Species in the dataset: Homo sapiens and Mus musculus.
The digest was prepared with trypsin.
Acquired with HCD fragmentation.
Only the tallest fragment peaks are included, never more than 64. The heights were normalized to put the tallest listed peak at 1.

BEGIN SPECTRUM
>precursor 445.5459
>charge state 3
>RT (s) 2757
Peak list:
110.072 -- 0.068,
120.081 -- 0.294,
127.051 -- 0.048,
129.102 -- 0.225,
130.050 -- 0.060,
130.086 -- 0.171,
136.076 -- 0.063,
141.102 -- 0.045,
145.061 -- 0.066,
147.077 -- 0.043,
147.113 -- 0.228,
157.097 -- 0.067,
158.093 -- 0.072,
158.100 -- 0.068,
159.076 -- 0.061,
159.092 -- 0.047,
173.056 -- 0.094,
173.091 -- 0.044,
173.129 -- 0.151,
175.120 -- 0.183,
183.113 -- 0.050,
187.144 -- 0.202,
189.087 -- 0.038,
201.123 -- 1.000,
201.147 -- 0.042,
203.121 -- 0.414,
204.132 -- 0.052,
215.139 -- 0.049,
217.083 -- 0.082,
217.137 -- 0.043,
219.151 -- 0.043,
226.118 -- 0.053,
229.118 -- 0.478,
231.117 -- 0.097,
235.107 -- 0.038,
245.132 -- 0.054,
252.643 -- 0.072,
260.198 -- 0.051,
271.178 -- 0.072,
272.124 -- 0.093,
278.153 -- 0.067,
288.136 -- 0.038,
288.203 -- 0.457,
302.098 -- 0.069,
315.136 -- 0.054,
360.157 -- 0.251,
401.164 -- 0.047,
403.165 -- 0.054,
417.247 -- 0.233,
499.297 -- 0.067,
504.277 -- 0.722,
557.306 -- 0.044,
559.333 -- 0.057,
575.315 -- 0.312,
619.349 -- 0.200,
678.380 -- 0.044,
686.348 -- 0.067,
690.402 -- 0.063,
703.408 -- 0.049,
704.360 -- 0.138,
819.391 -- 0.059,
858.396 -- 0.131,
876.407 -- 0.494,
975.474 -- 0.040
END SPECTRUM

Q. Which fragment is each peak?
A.
mz,ion
175.12,y1 +R
288.20,y2 +L
417.25,y3 +E
504.28,y4 +S
252.64,y4²⁺
575.32,y5 +A
704.36,y6 +E
819.39,y7 +D
876.41,y8 +G
975.47,y9 +V
229.12,b2 +DL
360.16,b3 +M
158.09,y1-NH3
271.18,y2-NH3
557.31,y5-H2O
686.35,y6-H2O
858.40,y8-H2O
201.12,a2
129.10,VG-CO internal
145.06,GD-CO internal
157.10,VG internal
159.08,AS internal
173.06,GD internal
189.09,SE-CO internal
203.12,MV-CO internal
217.08,SE internal
217.14,LM-CO internal
231.12,MV internal
245.13,LM internal
272.12,VGD internal
288.14,MVG internal
302.10,GDE internal
401.16,VGDE internal
403.17,MVGD internal

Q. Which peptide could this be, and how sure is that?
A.
* DLMVGDEASELR (99%)

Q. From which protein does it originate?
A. Actin-related protein 2 (ACTR2, P61160, Homo sapiens), residues 54 to 65; number of other genes with the same peptide: 1.

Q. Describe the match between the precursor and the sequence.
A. Referenced to the computed m/z of 445.5467, the error is -1.9 ppm.